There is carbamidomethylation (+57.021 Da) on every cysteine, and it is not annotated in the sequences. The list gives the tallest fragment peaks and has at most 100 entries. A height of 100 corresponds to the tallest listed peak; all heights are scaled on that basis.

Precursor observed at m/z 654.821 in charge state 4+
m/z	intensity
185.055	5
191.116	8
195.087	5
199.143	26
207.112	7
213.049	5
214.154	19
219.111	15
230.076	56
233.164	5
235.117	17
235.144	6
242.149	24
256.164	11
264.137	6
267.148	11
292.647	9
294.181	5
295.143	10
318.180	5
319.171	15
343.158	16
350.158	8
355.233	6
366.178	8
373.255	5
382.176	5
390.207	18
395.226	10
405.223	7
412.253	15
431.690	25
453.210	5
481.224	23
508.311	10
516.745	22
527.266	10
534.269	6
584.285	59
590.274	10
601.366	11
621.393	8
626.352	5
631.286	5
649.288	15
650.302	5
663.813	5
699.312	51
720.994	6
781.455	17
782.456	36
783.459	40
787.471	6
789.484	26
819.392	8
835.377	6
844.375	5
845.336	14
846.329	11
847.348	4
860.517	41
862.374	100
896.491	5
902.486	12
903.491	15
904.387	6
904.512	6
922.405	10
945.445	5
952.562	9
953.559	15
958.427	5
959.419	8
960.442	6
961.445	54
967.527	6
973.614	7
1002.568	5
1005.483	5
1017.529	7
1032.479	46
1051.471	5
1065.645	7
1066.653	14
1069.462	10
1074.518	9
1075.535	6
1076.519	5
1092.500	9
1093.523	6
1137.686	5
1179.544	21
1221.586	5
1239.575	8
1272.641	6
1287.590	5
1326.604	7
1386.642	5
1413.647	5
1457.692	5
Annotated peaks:
* 319.171 = y3
* 390.207 = y4
* 527.266 = y5
* 264.137 = y5++
* 584.285 = y6
* 292.647 = y6++
* 699.312 = y7
* 350.158 = y7++
* 862.374 = y8
* 431.690 = y8++
* 961.445 = y9
* 481.224 = y9++
* 1032.479 = y10
* 516.745 = y10++
* 1179.544 = y11
* 590.274 = y11++
* 1326.604 = y12
* 663.813 = y12++
* 1413.647 = y13
* 922.405 = y16++
* 199.143 = b2
* 256.164 = b3
* 1017.529 = b10
* 1272.641 = b12-H2O
* 191.116 = FA-CO internal
* 195.087 = HG internal
* 219.111 = FA internal
* 235.117 = PH internal
* 267.148 = FF-CO internal
* 295.143 = FF internal
* 318.180 = FAV internal
* 366.178 = FFA internal
* 382.176 = SFF internal
* 405.223 = GIPH internal
* 453.210 = SFFA internal
* 649.288 = PHGLED internal
Hits:
1) VVGIPHGLEDWSFFAVYDGHAGSR, probability 99%
Calculated mass: 2615.2557 Da
Matched intensity: 50%
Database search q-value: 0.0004
Species: Homo sapiens
Specificity: one end was not made by the enzyme
Residues whose order the peaks leave open: I4-L8, E9-D10, G22-R24

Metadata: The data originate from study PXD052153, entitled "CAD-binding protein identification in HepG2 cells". The sample was prepared from Homo sapiens. Recorded for this sample: strain: HepG2; material: cell lysate; genotype: stable expression of FLAG-tagged CAD; treatment: pull-down with bait FLAG-CAD; extract: anti-FLAG M2 affinity purification, on-bead tryptic digest. Proteins were digested with trypsin. Fragment spectra were generated by HCD and measured on Q Exactive.